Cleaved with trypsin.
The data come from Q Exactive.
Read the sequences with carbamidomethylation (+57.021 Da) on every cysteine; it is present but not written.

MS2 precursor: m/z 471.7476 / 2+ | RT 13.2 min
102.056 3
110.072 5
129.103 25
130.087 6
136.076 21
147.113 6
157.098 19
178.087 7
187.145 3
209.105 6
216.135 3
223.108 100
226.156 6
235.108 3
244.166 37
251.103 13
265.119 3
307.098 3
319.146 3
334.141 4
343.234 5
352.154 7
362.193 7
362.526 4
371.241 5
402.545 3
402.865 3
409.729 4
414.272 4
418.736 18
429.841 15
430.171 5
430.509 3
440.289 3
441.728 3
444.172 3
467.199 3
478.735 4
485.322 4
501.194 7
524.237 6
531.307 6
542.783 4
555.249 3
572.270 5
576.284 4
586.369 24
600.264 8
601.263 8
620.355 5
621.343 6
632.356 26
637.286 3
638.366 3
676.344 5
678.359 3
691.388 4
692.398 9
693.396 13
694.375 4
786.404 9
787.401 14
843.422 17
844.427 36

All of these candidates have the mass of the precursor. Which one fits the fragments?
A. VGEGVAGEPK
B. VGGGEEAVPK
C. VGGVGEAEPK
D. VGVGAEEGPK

VGGGEEAVPK, choice B. Matching the b and y ions to the spectrum gives 5 for A, 8 for B, 5 for C and 5 for D.

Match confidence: 0.99
Labelled peaks:
Imm-E: 102.056
a2: 129.103
y1-17: 130.087
y1: 147.113
b2: 157.098
y2-18: 226.156
y2: 244.166
y3: 343.234
y4: 414.272
a7: 572.270
b7: 600.264
y8: 786.404
y9: 843.422